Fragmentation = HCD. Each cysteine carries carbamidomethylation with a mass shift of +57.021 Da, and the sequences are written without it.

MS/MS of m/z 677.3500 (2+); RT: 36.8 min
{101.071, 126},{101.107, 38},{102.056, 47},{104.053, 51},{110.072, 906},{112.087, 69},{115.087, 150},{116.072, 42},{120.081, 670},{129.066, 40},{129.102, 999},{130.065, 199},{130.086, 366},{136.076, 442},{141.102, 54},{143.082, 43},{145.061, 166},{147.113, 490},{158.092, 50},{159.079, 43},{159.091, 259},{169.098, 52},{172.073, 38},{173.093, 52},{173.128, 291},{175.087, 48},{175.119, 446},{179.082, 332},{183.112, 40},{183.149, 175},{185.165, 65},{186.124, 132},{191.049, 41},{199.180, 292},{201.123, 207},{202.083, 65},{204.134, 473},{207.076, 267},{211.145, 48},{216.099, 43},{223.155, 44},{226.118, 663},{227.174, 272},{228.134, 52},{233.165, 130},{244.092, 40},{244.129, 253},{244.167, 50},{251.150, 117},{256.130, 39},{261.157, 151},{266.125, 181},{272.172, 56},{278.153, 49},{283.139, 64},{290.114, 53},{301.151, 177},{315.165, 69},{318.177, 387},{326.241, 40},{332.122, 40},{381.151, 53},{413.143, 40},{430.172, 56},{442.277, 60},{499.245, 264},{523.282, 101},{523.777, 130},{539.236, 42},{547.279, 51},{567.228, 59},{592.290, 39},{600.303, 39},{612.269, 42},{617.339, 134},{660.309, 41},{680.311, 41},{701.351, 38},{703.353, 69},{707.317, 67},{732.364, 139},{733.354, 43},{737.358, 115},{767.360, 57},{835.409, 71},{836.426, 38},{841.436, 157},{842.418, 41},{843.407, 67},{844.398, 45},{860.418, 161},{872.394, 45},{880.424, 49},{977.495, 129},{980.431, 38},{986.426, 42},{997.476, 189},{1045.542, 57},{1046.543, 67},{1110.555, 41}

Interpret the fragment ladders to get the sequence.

Given a precursor m/z of 677.3500 and a charge of 2+, the neutral mass equals 1352.685 Da.

The y ions, taken from the C-terminus, build up from water plus a proton (19.018):
y1 147.113: +128.095 = K
y2 204.134: +57.021 = G
y3 318.177: +114.043 = N
y5 617.339: +299.162 = a mass that would fit L/I + W
y6 732.364: +115.025 = D
y7 860.418: +128.054 = Q
y8 997.476: +137.058 = H
y9 1110.555: +113.079 = L/I
Intact peptide (MH+) less the final y ion: 243.14 = a mass that would fit D + K, or R + S

b series from the N-terminal end, starting value H+ (1.007):
b? 145.061: +144.054 = a mass that would fit G + S
b? 244.129: +99.068 = V
b? 737.358: +493.229 = an open gap

The steps fix [144.054 Da]VLHQD[299.162 Da]NGK, where a mass stands for residues that they leave open. I and L are not distinguished.

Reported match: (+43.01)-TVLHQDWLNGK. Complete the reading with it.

(+43.01)-T weighs 144.053, for the gap of 144.054.
WL weighs 299.163, for the gap of 299.162.
Its calculated mass is 1352.684 Da, and the precursor gives 1352.685.

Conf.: 0.99
Fragment matches:
y1-H2O 129.102
imm. H 110.072
b2-H2O 226.118
y1 147.113
y2 204.134
y3 318.177
y1-NH3 130.086
y8(2+) 499.245
imm. W 159.091
b2 244.129
y8 997.476
y3-NH3 301.151
b1 145.061
y7 860.418
y6 732.364
y5 617.339
y2-H2O 186.124
imm. Q 101.071
b6 737.358
y7-NH3 843.407
int(HQDW) 567.228
int(QDW) 430.172
int(HQD) 381.151
y9-NH3(2+) 547.279
y9 1110.555
y7-H2O 842.418
y5-NH3 600.303
imm. K 101.107